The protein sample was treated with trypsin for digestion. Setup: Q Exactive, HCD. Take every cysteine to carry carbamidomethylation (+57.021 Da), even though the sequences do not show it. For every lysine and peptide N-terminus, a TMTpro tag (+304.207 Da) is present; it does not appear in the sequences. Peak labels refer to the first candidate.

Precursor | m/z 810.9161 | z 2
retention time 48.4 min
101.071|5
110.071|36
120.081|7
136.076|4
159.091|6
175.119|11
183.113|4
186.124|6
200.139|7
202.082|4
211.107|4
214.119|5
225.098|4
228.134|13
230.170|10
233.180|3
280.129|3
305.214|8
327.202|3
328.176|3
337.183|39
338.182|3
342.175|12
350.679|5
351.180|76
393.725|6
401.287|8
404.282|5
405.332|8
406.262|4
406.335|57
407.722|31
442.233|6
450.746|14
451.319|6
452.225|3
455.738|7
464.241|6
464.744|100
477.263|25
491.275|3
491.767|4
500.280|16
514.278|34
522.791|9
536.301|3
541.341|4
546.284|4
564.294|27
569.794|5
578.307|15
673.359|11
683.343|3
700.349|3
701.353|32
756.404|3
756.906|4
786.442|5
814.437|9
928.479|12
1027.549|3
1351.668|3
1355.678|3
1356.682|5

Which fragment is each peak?
280.129 is y2 | 477.263 is b2 | 564.294 is b3 | 701.353 is b4 | 814.437 is b5 | 928.479 is b6 | 464.744 is b6^2 | 1027.549 is b7 | 514.278 is b7^2 | 578.307 is b8^2 | 546.284 is b3-H2O | 683.343 is b4-H2O | 455.738 is b6-H2O^2 | 569.794 is b8-NH3^2 | 536.301 is a3 | 673.359 is a4 | 786.442 is a5 | 186.124 is int(NV-CO) | 200.139 is int(LN-CO) | 202.082 is int(SN) | 214.119 is int(NV) | 225.098 is int(SH) | 228.134 is int(LN) | 327.202 is int(LNV) | 338.182 is int(SHL) | 342.175 is int(NVQ) | 452.225 is int(SHLN) | 101.071 is Imm-Q | 110.071 is Imm-H | 120.081 is Imm-F | 305.214 is tag ion

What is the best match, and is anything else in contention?
GDSHLNVQVSNF 99%

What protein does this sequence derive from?
Protein LYRIC (MTDH, Q86UE4), residues 249 to 260.